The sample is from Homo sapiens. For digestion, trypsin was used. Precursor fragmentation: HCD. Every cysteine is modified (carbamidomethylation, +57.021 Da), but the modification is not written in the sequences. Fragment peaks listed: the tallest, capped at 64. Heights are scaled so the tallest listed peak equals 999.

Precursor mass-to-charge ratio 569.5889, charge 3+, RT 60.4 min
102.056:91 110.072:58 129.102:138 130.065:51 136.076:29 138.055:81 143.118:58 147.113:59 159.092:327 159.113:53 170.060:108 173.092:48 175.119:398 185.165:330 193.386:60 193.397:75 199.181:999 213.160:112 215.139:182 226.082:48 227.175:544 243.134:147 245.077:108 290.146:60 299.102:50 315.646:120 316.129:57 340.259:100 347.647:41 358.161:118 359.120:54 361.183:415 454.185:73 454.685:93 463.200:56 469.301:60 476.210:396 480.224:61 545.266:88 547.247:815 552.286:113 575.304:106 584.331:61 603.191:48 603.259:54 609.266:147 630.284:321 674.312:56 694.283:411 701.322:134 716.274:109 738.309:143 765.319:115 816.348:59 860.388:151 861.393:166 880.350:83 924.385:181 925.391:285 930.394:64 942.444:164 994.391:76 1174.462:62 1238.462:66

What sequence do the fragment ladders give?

Charge 3+ and m/z 569.5889 put the neutral mass of the precursor at 1705.745 Da.

y series, read from the C-terminus, beginning at water plus a proton (19.018):
y1 175.119: +156.101 = R
y2 290.146: +115.027 = D
y3 361.183: +71.037 = A
y4 476.210: +115.027 = D
y5 547.247: +71.037 = A
y6 694.283: +147.036 = M(+15.99)
y7 765.319: +71.036 = A
y8 880.350: +115.031 = D
y9 994.391: +114.041 = N
y11 1238.462: +244.071 = a gap, perhaps D + E, or M(+15.99) + P
Gap between the last y ion and the whole peptide (MH+): 468.29 = a gap that this step does not resolve

b ions: N-terminus first, starting mass one proton (1.007):
b2 227.175: +226.168 = a gap consistent with L/I + L/I
b3 340.259: +113.084 = L/I
b4 469.301: +129.042 = E
b5 584.331: +115.030 = D
b? 942.444: +358.113 = a gap that this step does not resolve

Between the cleavages of b 584.331 and y 994.391, by the precursor mass: 129.04 = E

Putting the steps together: [226.168]LEDENDAM(ox)ADADR. This is not a full sequence. Leu and Ile weigh the same, so both are written L.

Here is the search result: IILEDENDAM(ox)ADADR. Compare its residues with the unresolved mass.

- II: calculated 226.168, observed 226.168
The whole peptide comes to 1705.746 Da, against 1705.745 measured.

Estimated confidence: high
Ion assignments: 102.056 Imm-E | 175.119 y1 | 199.181 a2 | 215.139 internal LE-CO | 227.175 b2 | 243.134 internal LE | 245.077 internal ED | 290.146 y2 | 315.646 y6-CH4SO++ | 340.259 b3 | 347.647 y6++ | 358.161 internal LED | 359.120 internal DEN | 361.183 y3 | 469.301 b4 | 476.210 y4 | 547.247 y5 | 584.331 b5 | 630.284 y6-CH4SO | 694.283 y6 | 701.322 y7-CH4SO | 765.319 y7 | 816.348 y8-CH4SO | 880.350 y8 | 930.394 y9-CH4SO | 942.444 b8 | 994.391 y9 | 1174.462 y11-CH4SO | 1238.462 y11
Another precursor seems to contribute: LVWEEAM(ox)SR [z=2] - 213.160 b2 | 480.224 y4 | 609.266 y5 | 738.309 y6 | 924.385 y7